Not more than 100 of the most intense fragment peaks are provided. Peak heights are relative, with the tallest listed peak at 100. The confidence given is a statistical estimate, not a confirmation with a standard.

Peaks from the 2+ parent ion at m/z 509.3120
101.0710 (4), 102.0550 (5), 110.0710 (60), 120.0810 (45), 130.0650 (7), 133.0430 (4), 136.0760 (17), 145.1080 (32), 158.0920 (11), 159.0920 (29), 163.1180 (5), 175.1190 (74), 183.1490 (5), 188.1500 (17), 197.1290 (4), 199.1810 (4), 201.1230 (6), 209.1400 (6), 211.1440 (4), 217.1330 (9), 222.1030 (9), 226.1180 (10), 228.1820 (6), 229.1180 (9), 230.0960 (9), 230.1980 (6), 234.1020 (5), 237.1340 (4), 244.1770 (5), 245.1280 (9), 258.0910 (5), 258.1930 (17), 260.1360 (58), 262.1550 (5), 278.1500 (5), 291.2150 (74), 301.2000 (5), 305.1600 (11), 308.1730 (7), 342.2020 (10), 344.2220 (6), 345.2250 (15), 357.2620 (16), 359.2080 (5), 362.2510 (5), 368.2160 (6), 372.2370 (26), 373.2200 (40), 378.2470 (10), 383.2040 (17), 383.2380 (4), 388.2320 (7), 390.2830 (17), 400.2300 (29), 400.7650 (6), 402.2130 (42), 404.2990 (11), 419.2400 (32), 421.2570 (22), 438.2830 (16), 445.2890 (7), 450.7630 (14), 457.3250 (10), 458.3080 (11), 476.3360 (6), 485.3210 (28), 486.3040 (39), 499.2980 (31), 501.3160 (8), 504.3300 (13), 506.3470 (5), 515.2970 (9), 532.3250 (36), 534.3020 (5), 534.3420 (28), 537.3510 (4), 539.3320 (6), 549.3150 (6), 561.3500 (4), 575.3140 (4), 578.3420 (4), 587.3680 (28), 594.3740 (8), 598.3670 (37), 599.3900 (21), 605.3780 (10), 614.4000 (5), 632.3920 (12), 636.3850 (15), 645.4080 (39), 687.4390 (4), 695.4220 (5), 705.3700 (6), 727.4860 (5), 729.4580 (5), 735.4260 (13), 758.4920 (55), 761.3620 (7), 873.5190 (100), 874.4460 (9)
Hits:
#1 [iTRAQ4plex]-DIILPFR (prob. 98%)
Modified residues: an iTRAQ 4-plex tag on the N-terminus | Formula: C46[13C]3H80N11[15N]O11 | Explained intensity: 35% | Backbone bonds with an ion: 5 of 6 | Order not fixed by the main ion series: P5-F6
Fragment matches: 175.1190: y1; 419.2400: y3; 532.3250: y4; 645.4080: y5; 758.4920: y6; 260.1360: b1; 373.2200: b2; 486.3040: b3; 599.3900: b4; 158.0920: y1-NH3; 305.1600: y2-NH3; 402.2130: y3-NH3; 515.2970: y4-NH3; 345.2250: a2; 458.3080: a3; 120.0810: imm(F); 145.1080: cleaved tag

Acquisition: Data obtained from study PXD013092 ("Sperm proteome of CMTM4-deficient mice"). The sample material stems from Mus musculus. Conditions of this sample: material: sperm; itraq mix: Cmtm4 knockout and wild type. The digestion used trypsin. Instrument | Q Exactive.